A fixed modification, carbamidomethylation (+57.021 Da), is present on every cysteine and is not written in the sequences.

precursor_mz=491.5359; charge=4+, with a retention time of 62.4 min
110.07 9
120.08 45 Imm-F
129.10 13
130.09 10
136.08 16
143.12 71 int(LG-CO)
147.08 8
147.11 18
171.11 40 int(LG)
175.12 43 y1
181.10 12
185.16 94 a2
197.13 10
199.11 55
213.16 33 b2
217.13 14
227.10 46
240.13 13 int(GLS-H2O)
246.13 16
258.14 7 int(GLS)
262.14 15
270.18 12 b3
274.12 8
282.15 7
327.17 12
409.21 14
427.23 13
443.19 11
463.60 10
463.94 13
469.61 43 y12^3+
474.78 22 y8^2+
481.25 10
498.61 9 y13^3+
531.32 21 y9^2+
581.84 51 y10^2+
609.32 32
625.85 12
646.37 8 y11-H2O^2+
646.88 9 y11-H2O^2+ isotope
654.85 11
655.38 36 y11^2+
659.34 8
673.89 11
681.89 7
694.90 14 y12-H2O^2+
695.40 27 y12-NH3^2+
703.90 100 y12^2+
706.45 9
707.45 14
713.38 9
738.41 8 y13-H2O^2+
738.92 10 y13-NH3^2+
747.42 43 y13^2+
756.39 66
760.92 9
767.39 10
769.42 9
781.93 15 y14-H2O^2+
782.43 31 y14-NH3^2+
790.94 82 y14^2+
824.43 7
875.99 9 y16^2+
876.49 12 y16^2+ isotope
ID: VLGLSSPFTLGGFRVTRR (confidence 99%)
Modifications: none
Monoisotopic mass: 1962.1163 Da
Mass error: -0.9 ppm
Bond coverage: 10 of 17
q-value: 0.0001
Organism: Mus musculus
Precursor neutral mass: 1962.114 Da
Order taken from the database: V1-L2, G11-R17

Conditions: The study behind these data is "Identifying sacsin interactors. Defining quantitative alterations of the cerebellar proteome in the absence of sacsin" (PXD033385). Species listed for the study: Homo sapiens and Mus musculus. The proteins were cleaved with trypsin. The technique used to fragment the peptides was HCD.